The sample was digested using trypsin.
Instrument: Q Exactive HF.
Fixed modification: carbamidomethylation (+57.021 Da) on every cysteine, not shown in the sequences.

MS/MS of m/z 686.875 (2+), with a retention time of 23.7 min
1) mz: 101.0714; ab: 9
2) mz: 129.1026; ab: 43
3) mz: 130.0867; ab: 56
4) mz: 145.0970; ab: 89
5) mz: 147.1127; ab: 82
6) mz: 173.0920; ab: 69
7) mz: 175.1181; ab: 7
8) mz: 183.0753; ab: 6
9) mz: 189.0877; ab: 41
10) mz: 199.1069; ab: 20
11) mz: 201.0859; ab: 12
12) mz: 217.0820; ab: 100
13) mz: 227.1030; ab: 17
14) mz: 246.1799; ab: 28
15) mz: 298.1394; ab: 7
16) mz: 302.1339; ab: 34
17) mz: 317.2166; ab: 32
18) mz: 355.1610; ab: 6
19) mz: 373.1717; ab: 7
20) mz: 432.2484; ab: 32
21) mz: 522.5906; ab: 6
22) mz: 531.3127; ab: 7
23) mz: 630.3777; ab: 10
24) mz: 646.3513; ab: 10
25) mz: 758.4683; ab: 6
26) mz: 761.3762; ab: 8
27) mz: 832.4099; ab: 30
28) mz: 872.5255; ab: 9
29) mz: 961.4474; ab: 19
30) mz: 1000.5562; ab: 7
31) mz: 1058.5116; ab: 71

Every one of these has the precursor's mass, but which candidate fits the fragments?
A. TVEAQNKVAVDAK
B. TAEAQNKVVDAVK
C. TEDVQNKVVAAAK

B, sequence TAEAQNKVVDAVK. Match counts for b and y ions: 2 for A, 11 for B and 1 for C.

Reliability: 99%
Annotated peaks: 101.0714 is imm Q, 129.1026 is y1-H2O, 130.0867 is y1-NH3, 145.0970 is a2, 147.1127 is y1, 173.0920 is b2, 183.0753 is int AE-H2O, 201.0859 is int AE, 246.1799 is y2, 302.1339 is b3, 317.2166 is y3, 355.1610 is b4-H2O, 373.1717 is b4, 432.2484 is y4, 531.3127 is y5, 630.3777 is y6, 758.4683 is y7, 872.5255 is y8
Likely interfering peptide: SEVPEADVDKER (2+, m/z 687.33): 175.1181 is y1, 217.0820 is b2, 646.3513 is y5, 761.3762 is y6, 832.4099 is y7, 1058.5116 is y9